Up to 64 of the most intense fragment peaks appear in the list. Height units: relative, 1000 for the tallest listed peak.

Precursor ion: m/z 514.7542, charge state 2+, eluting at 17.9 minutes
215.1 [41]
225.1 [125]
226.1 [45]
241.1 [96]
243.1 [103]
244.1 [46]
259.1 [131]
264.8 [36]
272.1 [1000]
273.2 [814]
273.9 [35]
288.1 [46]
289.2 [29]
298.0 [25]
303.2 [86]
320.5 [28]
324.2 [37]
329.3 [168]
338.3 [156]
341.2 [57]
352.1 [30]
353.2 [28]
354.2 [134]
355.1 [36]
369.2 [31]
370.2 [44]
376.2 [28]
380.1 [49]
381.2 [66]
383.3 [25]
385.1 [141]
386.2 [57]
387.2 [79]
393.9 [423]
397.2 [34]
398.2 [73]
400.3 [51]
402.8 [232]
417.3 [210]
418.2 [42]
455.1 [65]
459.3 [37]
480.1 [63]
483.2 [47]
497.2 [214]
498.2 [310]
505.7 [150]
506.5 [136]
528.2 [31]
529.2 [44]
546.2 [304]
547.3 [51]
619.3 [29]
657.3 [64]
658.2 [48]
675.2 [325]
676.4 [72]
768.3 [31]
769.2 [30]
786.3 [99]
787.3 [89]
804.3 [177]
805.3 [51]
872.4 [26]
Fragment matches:
y2 +KR	303.2
y3 +N	417.3
y4 +E	546.2
y5 +E	675.2
y5^2	338.3
y6 +E	804.3
y6^2	402.8
b2 +[-17.0265]-QI	225.1
b3 +E	354.2
b4 +E	483.2
y3-NH3	400.3
y4-H2O	528.2
y4-NH3	529.2
y5-H2O	657.3
y5-H2O^2	329.3
parent-H2O^2	505.7
b3 13C	355.1
y3 13C	418.2
y4 13C	547.3
y5 13C	676.4
y6 13C	805.3
What it could be:
1. [-17.0265]-QIEEENKR | 0.99
PTMs: cyclisation to pyroglutamate on the N-terminus | Formula: C42H69N13O17 | Calculated monoisotopic mass: 1027.4934 Da | Precursor error: +0.4 ppm | Cleavages seen: 5 of 7 | Species: Bacillus subtilis | Residues the ladder does not order: Q1-I2, K7-R8

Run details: The sample analysed here came from Bacillus subtilis subsp. subtilis NCIB 3610 = ATCC 6051 = DSM 10. Time-resolved study of metabolic remodeling during pellicle biofilm development in Bacillus subtilis, combining metabolomics, transcriptomics and proteomics. Biofilm cells were sampled at time points from 8 to 32 hours of growth; these runs are proteomic analyses of late biofilm time points. The sample: strain: NCIB 3610; material: pellicle biofilm cells; time: 32 h. Proteins were digested with trypsin. How were the ions fragmented? By HCD. The fragment scans are low resolution (about ±0.5 m/z).